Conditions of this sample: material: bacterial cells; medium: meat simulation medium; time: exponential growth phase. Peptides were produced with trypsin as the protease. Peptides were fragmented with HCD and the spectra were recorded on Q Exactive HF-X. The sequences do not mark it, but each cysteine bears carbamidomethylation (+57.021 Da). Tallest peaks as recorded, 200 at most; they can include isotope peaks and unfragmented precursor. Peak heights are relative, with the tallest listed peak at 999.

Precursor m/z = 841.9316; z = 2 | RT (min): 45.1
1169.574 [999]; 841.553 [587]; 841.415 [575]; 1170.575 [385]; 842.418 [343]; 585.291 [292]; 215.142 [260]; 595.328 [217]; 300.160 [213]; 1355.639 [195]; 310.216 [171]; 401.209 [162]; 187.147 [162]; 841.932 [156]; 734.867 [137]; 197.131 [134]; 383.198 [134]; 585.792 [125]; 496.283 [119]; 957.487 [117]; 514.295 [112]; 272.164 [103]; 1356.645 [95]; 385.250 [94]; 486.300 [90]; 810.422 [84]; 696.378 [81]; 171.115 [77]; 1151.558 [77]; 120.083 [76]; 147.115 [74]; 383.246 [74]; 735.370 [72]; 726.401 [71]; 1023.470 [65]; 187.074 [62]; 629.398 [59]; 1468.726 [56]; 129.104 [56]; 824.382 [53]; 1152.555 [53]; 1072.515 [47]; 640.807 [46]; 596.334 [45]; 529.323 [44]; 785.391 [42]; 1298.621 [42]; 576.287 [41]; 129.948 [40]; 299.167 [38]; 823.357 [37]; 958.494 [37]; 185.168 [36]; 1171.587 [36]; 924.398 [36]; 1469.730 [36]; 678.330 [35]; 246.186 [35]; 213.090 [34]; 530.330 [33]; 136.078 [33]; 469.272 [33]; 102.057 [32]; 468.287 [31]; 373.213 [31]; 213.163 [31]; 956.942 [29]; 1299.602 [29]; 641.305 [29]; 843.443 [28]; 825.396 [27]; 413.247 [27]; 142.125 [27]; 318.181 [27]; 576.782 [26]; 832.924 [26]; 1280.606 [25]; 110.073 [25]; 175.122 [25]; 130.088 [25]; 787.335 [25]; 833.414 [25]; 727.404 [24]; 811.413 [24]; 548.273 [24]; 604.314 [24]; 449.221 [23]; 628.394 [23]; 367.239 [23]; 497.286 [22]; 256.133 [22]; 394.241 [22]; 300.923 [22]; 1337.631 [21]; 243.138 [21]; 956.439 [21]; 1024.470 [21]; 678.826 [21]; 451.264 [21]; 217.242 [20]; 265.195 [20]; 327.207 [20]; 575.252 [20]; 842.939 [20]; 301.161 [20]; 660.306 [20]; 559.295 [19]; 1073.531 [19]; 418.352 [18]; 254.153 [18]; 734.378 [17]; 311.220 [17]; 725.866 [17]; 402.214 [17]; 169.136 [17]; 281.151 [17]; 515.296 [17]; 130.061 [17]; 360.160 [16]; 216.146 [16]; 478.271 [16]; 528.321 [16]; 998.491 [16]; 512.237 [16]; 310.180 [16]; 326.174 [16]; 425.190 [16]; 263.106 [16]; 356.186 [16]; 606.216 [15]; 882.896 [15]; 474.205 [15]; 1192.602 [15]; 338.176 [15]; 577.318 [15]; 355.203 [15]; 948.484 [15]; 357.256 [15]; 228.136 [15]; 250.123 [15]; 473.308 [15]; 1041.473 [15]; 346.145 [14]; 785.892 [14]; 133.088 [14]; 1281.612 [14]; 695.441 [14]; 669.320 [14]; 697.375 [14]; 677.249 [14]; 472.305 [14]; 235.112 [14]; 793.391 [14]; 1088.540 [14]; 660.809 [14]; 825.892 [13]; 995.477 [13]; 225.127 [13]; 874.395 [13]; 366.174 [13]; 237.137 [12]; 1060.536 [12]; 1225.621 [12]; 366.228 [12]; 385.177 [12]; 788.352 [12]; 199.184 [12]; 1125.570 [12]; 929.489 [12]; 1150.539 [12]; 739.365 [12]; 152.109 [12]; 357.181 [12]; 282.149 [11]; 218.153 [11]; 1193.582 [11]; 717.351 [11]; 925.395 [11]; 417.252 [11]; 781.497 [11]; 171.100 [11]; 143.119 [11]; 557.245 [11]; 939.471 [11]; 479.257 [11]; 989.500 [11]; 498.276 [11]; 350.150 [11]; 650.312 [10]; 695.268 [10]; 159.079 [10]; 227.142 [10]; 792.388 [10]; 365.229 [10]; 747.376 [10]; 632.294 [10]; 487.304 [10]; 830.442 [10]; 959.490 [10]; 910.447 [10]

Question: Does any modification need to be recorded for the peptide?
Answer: No modification to report.

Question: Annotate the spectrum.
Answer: 147.115 [y1 +K], 246.186 [y2 +V], 383.246 [y3 +H], 498.276 [y4 +D], 595.328 [y5 +P], 696.378 [y6 +T], 810.422 [y7 +N], 957.487 [y8 +F], 1072.515 [y9 +D], 1169.574 [y10 +P], 585.291 [y10^2+], 1298.621 [y11 +E], 1355.639 [y12 +G], 678.330 [y12^2+], 1468.726 [y13 +L], 734.867 [y13^2+], 785.391 [y14^2+ +T], 215.142 [b2 +LT], 385.250 [b4 +LG], 514.295 [b5 +E], 1088.540 [b10], 129.104 [y1-H2O], 130.088 [y1-NH3], 577.318 [y5-H2O], 793.391 [y7-NH3], 1151.558 [y10-H2O], 576.287 [y10-H2O^2+], 576.782 [y10-NH3^2+], 1280.606 [y11-H2O], 640.807 [y11-H2O^2+], 1337.631 [y12-H2O], 669.320 [y12-H2O^2+], 725.866 [y13-H2O^2+], 197.131 [b2-H2O], 310.216 [b3-H2O], 367.239 [b4-H2O], 496.283 [b5-H2O], 187.147 [a2], 357.256 [a4], 486.300 [a5], 832.924 [precursor-H2O^2+], 833.414 [precursor-NH3^2+], 841.932 [precursor^2+], 143.119 [LG-CO internal], 159.079 [GE-CO internal], 171.115 [LG internal], 187.074 [GE internal], 213.090 [PD internal], 235.112 [DF-CO internal], 237.137 [HV internal], 254.153 [TLG-H2O internal], 263.106 [DF internal], 272.164 [TLG internal], 282.149 [LGE-H2O internal], 300.160 [LGE internal], 350.150 [PDH internal], 360.160 [PDF internal], 401.209 [TLGE internal], 449.221 [PDHV internal], 474.205 [PDFN internal], 575.252 [PDFNT internal], 102.057 [imm. E], 110.073 [imm. H], 120.083 [imm. F], 216.146 [b2 M+1], 301.161 [LGE internal M+1], 311.220 [b3-H2O M+1], 402.214 [TLGE internal M+1], 487.304 [a5 M+1], 497.286 [b5-H2O M+1], 515.296 [b5 M+1], 585.792 [y10^2+ M+1], 596.334 [y5 M+1], 641.305 [y11-H2O^2+ M+1], 678.826 [y12^2+ M+1], 697.375 [y6 M+1], 735.370 [y13^2+ M+1], 785.892 [y14^2+ M+1], 958.494 [y8 M+1], 959.490 [y8 M+2], 1152.555 [y10-H2O M+1], 1170.575 [y10 M+1], 1171.587 [y10 M+2], 1281.612 [y11-H2O M+1], 1356.645 [y12 M+1], 1469.730 [y13 M+1]

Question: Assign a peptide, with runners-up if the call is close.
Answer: LTLGEPDFNTPDHVK - 99%

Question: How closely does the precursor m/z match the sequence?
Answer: Calculation gives m/z 841.9229, hence an error of +10.4 ppm.

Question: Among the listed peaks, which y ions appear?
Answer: y1, y2, y3, y4, y5, y6, y7, y8, y9, y10, y11, y12, y13 and y14.

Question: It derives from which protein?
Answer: Aminotransferase (CKN69_07995, A0A7Z8G448, Carnobacterium divergens), residues 36 to 50.